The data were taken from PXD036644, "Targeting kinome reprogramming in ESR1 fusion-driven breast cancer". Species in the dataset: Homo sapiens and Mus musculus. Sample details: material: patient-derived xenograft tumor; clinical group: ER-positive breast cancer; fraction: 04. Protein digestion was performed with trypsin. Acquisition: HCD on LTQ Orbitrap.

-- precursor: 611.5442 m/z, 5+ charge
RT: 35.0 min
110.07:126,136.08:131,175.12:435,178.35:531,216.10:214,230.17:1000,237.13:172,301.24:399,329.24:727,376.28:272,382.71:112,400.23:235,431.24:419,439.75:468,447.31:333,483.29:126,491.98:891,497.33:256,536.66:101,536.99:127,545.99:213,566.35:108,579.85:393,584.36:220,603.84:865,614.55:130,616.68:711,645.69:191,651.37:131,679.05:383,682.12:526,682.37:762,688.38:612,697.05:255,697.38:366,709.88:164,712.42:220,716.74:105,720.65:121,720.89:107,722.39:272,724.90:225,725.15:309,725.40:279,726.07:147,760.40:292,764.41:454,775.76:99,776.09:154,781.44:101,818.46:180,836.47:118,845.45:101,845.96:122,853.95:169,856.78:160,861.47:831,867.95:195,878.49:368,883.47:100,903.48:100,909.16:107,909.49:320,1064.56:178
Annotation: y1 +R (175.12) | y3 +PQ (400.23) | y6 +PQR (781.44) | y7 +P (878.49) | y7²⁺ (439.75) | y10²⁺ +SQI (603.84) | y12²⁺ +PD (709.88) | y16³⁺ (697.05) | y22³⁺ (909.16) | b1 +(+229.16)-V (329.24) | b3 +PA (497.33) | b4 +S (584.36) | b5 +Q (712.42) | b7²⁺ +PR (483.29) | b11³⁺ (545.99) | b13³⁺ +PD (616.68) | b14³⁺ +S (645.69) | b15³⁺ +Q (688.38) | b16³⁺ +I (726.07) | y6-NH3 (764.41) | y6-NH3²⁺ (382.71) | y7-NH3 (861.47) | y7-NH3²⁺ (431.24) | b4-H2O (566.35) | a1 (301.24) | SQ internal (216.10) | PESK(+229.16)PD internal (883.47) | cleaved tag (230.17) | y16³⁺ iso1 (697.38) | y22³⁺ iso1 (909.49)
Rank 1: (+229.16)-VPASQPRPESK(+229.16)PDSQIPPQRPQR (99%)
Modified residues: a TMT 6/10/11-plex tag on the N-terminus and a TMT 6/10/11-plex tag on K11
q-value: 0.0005
From protein: Ras GTPase-activating protein-binding protein 1 (G3bp1, P97855)
Protein positions: 275-297
Order not shown by the fragments: P2-A3, P6-R7, P8-K11, P12-D13, P18-R20, P21-Q22